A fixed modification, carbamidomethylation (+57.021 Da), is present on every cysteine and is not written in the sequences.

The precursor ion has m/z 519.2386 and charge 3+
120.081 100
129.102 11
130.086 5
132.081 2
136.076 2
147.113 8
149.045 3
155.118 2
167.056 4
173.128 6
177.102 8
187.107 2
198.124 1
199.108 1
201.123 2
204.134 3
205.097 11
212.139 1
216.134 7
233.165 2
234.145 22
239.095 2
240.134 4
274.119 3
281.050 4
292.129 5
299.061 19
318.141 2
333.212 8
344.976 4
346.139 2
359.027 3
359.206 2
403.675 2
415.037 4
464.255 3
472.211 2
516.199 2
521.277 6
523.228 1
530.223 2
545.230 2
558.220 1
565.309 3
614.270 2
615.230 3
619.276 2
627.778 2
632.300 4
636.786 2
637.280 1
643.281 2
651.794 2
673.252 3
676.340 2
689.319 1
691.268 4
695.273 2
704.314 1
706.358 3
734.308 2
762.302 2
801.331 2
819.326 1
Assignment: FGSLFDATQTMVSK + an aluminium ion in place of three protons (+23.958 Da) (site open), probability 0.90
Taxon: Segatella baroniae
Explained peaks: 120.081 (imm(F)), 129.102 (y1-H2O), 130.086 (y1-NH3), 147.113 (y1), 173.128 (int SL-CO), 177.102 (a2), 187.107 (int VS), 201.123 (int SL), 205.097 (b2), 216.134 (y2-H2O), 234.145 (y2), 274.119 (b3-H2O), 292.129 (b3), 333.212 (y3), 464.255 (y4), 673.252 (b6-H2O), 676.340 (y6-NH3), 691.268 (b6), 734.308 (a7), 762.302 (b7)

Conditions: Origin (species): Segatella baroniae B14. Prevotella bryantii B14 was grown anaerobically with or without monensin (ethanol vehicle control) and sampled over 72 h for label-free proteomics. The design compares monensin-treated and control cultures across time points, with triplicate cultures. Sample conditions: strain: B14; material: cells; medium: M2-B. Cleavage enzyme: trypsin. Instrument and fragmentation method: Q Exactive HF, HCD.